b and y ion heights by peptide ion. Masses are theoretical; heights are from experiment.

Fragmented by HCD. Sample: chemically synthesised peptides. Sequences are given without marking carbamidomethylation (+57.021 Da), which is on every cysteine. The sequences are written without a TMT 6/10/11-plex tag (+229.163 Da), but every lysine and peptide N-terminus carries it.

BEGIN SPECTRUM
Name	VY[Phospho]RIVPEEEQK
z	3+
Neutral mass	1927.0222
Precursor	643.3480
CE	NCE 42
| m/z | INTENSITY [%] | Annotation |
| :--- | :--- | :--- |
| 329.239 | 31 | b1 |
| 364.688 | 100 | b3^2 |
| 376.276 | 96 | y1 |
| 421.230 | 35 | b4^2 |
| 470.765 | 49 | b5^2 |
| 494.761 | 20 | y6^2 |
| 504.334 | 66 | y2 |
| 519.291 | 9 | b6^2 |
| 572.268 | 18 | b2 |
| 583.812 | 29 | b7^2 |
| 633.377 | 49 | y3 |
| 648.334 | 17 | b8^2 |
| 712.855 | 12 | b9^2 |
| 728.369 | 19 | b3 |
| 762.419 | 51 | y4 |
| 776.884 | 8 | b10^2 |
| 800.403 | 5 | y10^2 |
| 841.453 | 10 | b4 |
| 891.462 | 25 | y5 |
| 940.522 | 25 | b5 |
| 988.515 | 82 | y6 |
| 1087.583 | 6 | y7 |
| 1166.617 | 4 | b7 |
END SPECTRUM

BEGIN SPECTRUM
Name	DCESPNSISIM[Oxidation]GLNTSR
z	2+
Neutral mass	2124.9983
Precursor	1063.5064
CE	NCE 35
| m/z | INTENSITY [%] | Annotation |
| :--- | :--- | :--- |
| 175.119 | 35 | y1 |
| 262.151 | 22 | y2 |
| 345.197 | 77 | b1 |
| 363.199 | 10 | y3 |
| 477.242 | 38 | y4 |
| 505.228 | 32 | b2 |
| 590.326 | 8 | y5 |
| 634.270 | 92 | b3 |
| 647.347 | 32 | y6 |
| 721.302 | 100 | b4 |
| 794.383 | 2 | y7 |
| 818.355 | 2 | b5 |
| 932.398 | 27 | b6 |
| 994.499 | 8 | y9 |
| 1019.430 | 43 | b7 |
| 1132.514 | 35 | b8 |
| 1219.546 | 32 | b9 |
| 1332.630 | 15 | b10 |
| 1405.710 | 5 | y13 |
| 1492.742 | 2 | y14 |
END SPECTRUM

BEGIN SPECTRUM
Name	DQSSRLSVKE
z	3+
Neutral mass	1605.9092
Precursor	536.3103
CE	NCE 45
| m/z | INTENSITY [%] | Annotation |
| :--- | :--- | :--- |
| 148.060 | 4 | y1 |
| 345.197 | 94 | b1 |
| 402.214 | 36 | b5^2 |
| 458.756 | 4 | b6^2 |
| 473.256 | 51 | b2 |
| 480.806 | 5 | y6^2 |
| 502.272 | 15 | b7^2 |
| 505.318 | 100 | y2 |
| 524.322 | 6 | y7^2 |
| 551.806 | 13 | b8^2 |
| 560.288 | 52 | b3 |
| 567.838 | 13 | y8^2 |
| 604.387 | 37 | y3 |
| 631.867 | 63 | y9^2 |
| 647.320 | 30 | b4 |
| 691.419 | 70 | y4 |
| 804.503 | 34 | y5 |
| 1102.605 | 7 | b8 |
END SPECTRUM

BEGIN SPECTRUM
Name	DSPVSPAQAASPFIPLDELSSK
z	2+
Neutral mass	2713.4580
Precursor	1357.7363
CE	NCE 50
| m/z | INTENSITY [%] | Annotation |
| :--- | :--- | :--- |
| 345.197 | 100 | b1 |
| 376.276 | 21 | y1 |
| 432.229 | 75 | b2 |
| 463.308 | 17 | y2 |
| 529.282 | 23 | b3 |
| 550.340 | 18 | y3 |
| 628.350 | 37 | b4 |
| 663.424 | 6 | y4 |
| 715.382 | 34 | b5 |
| 792.466 | 5 | y5 |
| 812.435 | 2 | b6 |
| 883.472 | 7 | b7 |
| 907.493 | 3 | y6 |
| 1011.531 | 7 | b8 |
| 1082.568 | 3 | b9 |
| 1117.630 | 5 | y8 |
| 1153.605 | 1 | b10 |
END SPECTRUM

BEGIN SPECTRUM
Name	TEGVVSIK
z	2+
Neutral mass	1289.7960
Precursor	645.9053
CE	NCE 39
| m/z | INTENSITY [%] | Annotation |
| :--- | :--- | :--- |
| 331.218 | 41 | b1 |
| 376.276 | 100 | y1 |
| 460.260 | 55 | b2 |
| 489.360 | 33 | y2 |
| 517.282 | 52 | b3 |
| 576.392 | 92 | y3 |
| 616.350 | 93 | b4 |
| 675.460 | 59 | y4 |
| 715.419 | 64 | b5 |
| 774.529 | 8 | y5 |
| 802.451 | 51 | b6 |
| 831.550 | 38 | y6 |
| 915.535 | 16 | b7 |
| 960.593 | 21 | y7 |
END SPECTRUM

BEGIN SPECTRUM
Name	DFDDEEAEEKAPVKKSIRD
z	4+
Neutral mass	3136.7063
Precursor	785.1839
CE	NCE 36
| m/z | INTENSITY [%] | Annotation |
| :--- | :--- | :--- |
| 290.146 | 9 | y2 |
| 345.197 | 51 | b1 |
| 403.230 | 5 | y3 |
| 490.262 | 12 | y4 |
| 492.266 | 11 | b2 |
| 607.292 | 69 | b3 |
| 610.403 | 32 | y10^3 |
| 653.417 | 59 | y11^3 |
| 696.431 | 17 | y12^3 |
| 700.953 | 33 | y8^2 |
| 720.110 | 63 | y13^3 |
| 722.319 | 100 | b4 |
| 736.472 | 23 | y9^2 |
| 763.124 | 28 | y14^3 |
| 806.139 | 81 | y15^3 |
| 833.896 | 17 | b10^2 |
| 844.481 | 48 | y16^3 |
| 851.362 | 41 | b5 |
| 869.415 | 22 | b11^2 |
| 883.491 | 13 | b15^3 |
| 931.846 | 33 | y18^3 |
| 950.197 | 22 | b17^3 |
| 979.622 | 11 | y11^2 |
| 980.405 | 41 | b6 |
| 1051.442 | 18 | b7 |
| 1180.484 | 12 | b8 |
| 1309.527 | 12 | b9 |
END SPECTRUM

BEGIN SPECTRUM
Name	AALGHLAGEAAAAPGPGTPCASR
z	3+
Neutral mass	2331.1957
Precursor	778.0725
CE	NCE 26
| m/z | INTENSITY [%] | Annotation |
| :--- | :--- | :--- |
| 340.208 | 5 | b5^2 |
| 396.750 | 6 | b6^2 |
| 423.200 | 1 | y8^2 |
| 432.269 | 8 | b7^2 |
| 460.779 | 5 | b8^2 |
| 500.237 | 34 | y10^2 |
| 525.301 | 23 | b9^2 |
| 535.756 | 9 | y11^2 |
| 560.819 | 37 | b10^2 |
| 590.271 | 6 | y5 |
| 596.338 | 60 | b11^2 |
| 631.856 | 100 | b12^2 |
| 667.375 | 97 | b13^2 |
| 679.409 | 3 | b5 |
| 715.901 | 1 | b14^2 |
| 744.412 | 3 | b15^2 |
| 792.493 | 1 | b6 |
| 845.393 | 6 | y8 |
| 871.973 | 1 | b18^2 |
| 902.415 | 5 | y9 |
| 999.468 | 94 | y10 |
| 1070.505 | 16 | y11 |
| 1141.542 | 10 | y12 |
| 1212.579 | 6 | y13 |
| 1262.705 | 3 | b12 |
| 1283.616 | 3 | y14 |
| 1333.743 | 12 | b13 |
| 1469.680 | 1 | y16 |
END SPECTRUM